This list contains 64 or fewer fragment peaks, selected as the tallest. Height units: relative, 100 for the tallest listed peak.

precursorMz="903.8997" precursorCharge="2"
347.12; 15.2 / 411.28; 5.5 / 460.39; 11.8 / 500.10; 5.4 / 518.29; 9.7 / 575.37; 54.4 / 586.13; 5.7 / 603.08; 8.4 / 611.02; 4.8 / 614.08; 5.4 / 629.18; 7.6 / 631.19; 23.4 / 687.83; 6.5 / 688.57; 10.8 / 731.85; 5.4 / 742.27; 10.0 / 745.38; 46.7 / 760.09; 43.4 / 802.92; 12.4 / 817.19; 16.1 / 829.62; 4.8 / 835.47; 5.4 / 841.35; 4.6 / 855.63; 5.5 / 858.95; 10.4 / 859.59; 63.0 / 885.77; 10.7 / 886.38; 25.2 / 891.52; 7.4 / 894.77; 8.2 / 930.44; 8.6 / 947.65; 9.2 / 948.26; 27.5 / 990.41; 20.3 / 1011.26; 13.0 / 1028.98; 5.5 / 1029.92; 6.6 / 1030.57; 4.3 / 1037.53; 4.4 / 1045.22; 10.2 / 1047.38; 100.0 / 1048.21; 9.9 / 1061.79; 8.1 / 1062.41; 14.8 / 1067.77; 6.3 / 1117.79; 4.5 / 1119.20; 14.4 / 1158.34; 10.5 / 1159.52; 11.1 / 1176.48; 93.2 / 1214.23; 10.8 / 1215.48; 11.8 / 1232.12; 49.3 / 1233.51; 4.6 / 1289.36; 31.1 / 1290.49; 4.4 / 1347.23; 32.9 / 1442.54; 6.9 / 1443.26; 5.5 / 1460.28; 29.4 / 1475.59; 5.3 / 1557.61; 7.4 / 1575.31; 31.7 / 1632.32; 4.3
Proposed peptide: AMEDAIEGMNGLDLDGR
Probability correct: 99%
Chemical formula: C72H119N21O29S2 | Theoretical neutral mass: 1805.7924 Da | Mass error: -4.2 ppm | Backbone bonds with an ion: 13 of 16 | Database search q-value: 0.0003 | From protein: Os03g0836200 protein (Os03g0836200, A3APH2) | Location: 60-76 | Residues the ladder does not order: A1-M2, D4-A5, G16-R17
Identified fragments:
| m/z | ion |
|---|---|
| 347.12 | y3+ |
| 460.39 | y4+ |
| 500.10 | b5-H2O+ |
| 518.29 | b5+ |
| 575.37 | y5+ |
| 603.08 | a6+ |
| 631.19 | b6+ |
| 742.27 | b7-H2O+ |
| 745.38 | y7+ |
| 760.09 | b7+ |
| 802.92 | y15++ |
| 817.19 | b8+ |
| 841.35 | y8-H2O+ |
| 859.59 | y8+ |
| 894.77 | precursor-H2O++ |
| 930.44 | b9-H2O+ |
| 948.26 | b9+ |
| 990.41 | y9+ |
| 1045.22 | b10-NH3+ |
| 1047.38 | y10+ |
| 1048.21 | y10+ iso1 |
| 1062.41 | b10+ |
| 1119.20 | b11+ |
| 1158.34 | y11-H2O+ |
| 1159.52 | y11-NH3+ |
| 1176.48 | y11+ |
| 1214.23 | b12-H2O+ |
| 1215.48 | b12-NH3+ |
| 1289.36 | y12+ |
| 1290.49 | y12+ iso1 |
| 1347.23 | b13+ |
| 1442.54 | b14-H2O+ |
| 1475.59 | y14+ |
| 1557.61 | b15-H2O+ |
| 1575.31 | b15+ |

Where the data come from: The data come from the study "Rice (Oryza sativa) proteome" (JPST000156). The sample originates from Oryza sativa. Tryptic digests of cultured rice cell proteins, optionally fractionated by SCX or IEF; nanoLC-MS/MS on an LTQ Orbitrap hybrid ion trap-orbitrap. Sample details: material: undifferentiated cultured cells; extract: tryptic digest; fraction: IEF fraction 1. Digested with trypsin. Analysis was carried out on LTQ Orbitrap. The fragment scans are low resolution (about ±0.5 m/z).